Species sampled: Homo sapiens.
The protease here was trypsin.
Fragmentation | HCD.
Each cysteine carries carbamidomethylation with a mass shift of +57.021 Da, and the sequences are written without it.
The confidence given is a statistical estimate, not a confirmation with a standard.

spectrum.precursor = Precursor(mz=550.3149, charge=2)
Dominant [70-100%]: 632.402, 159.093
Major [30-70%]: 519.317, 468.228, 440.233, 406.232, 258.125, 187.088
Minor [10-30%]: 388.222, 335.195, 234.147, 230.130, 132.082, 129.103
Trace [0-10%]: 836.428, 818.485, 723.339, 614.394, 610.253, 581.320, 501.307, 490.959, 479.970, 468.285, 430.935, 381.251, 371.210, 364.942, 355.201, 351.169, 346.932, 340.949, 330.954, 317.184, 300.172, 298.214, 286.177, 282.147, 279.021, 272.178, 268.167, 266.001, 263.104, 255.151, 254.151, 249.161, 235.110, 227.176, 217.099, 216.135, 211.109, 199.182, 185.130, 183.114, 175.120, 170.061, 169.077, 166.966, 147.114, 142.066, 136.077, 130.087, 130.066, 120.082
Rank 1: (pyro)-QVAWILATSK (0.99)
Modified residues: cyclisation to pyroglutamate on the N-terminus; Formula: C52H82N12O14; Theoretical neutral mass: 1098.6073 Da; Explained intensity: 78%; Bond coverage: 8 of 9; Neutral mass: 1098.615 Da; Order taken from the database: Q1-V2
Identified fragments: 129.103 is y1-H2O+; 130.087 is y1-NH3+; 147.114 is y1+; 159.093 is W immonium; 183.114 is a2+; 185.130 is LA internal; 199.182 is IL-CO internal; 211.109 is b2+; 216.135 is y2-H2O+; 227.176 is IL internal; 230.130 is AW-CO internal; 234.147 is y2+; 254.151 is a3+; 258.125 is AW internal; 268.167 is LAT-H2O internal; 272.178 is WI-CO internal; 282.147 is b3+; 286.177 is LAT internal; 298.214 is ILA internal; 300.172 is WI internal; 317.184 is y3-H2O+; 335.195 is y3+; 371.210 is AWI internal; 388.222 is y4-H2O+; 406.232 is y4+; 440.233 is a4+; 468.228 is b4+; 501.307 is y5-H2O+; 519.317 is y5+; 614.394 is y6-H2O+; 632.402 is y6+; 818.485 is y7+